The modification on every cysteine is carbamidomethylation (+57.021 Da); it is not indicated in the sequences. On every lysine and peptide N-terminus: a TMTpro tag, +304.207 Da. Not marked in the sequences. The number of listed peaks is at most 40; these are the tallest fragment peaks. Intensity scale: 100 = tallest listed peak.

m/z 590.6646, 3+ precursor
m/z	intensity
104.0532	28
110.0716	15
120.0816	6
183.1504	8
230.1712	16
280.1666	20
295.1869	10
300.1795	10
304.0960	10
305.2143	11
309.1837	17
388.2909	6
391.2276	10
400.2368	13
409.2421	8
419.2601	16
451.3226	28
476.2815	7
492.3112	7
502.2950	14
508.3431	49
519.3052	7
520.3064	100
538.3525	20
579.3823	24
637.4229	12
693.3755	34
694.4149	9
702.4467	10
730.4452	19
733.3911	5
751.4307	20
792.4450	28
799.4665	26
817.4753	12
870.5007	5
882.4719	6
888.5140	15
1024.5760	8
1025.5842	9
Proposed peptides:
* NTPISAMGDAGK (prob. 99%)
Elemental formula: C63[13C]14H130N16[15N]4O24S | Monoisotopic mass: 1768.9639 Da | Share of listed intensity explained: 60% | Backbone bonds with an ion: 10 of 11 | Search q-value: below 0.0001 | Order not fixed by the main ion series: P3-I4
Explained peaks:
104.0532: imm. M
304.0960: MGD internal
305.2143: whole tag
419.2601: b1
451.3226: y1
492.3112: a2
502.2950: b2-H2O
508.3431: y2
520.3064: b2
579.3823: y3
694.4149: y4
702.4467: a4
730.4452: b4
751.4307: y5
799.4665: b5-H2O
817.4753: b5
870.5007: b6-H2O
882.4719: y6
888.5140: b6

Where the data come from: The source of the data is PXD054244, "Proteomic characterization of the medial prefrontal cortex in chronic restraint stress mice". Sample: Mus musculus. Sample details: material: medial prefrontal cortex. The proteins were cleaved with trypsin. Instrument = Orbitrap Fusion Lumos.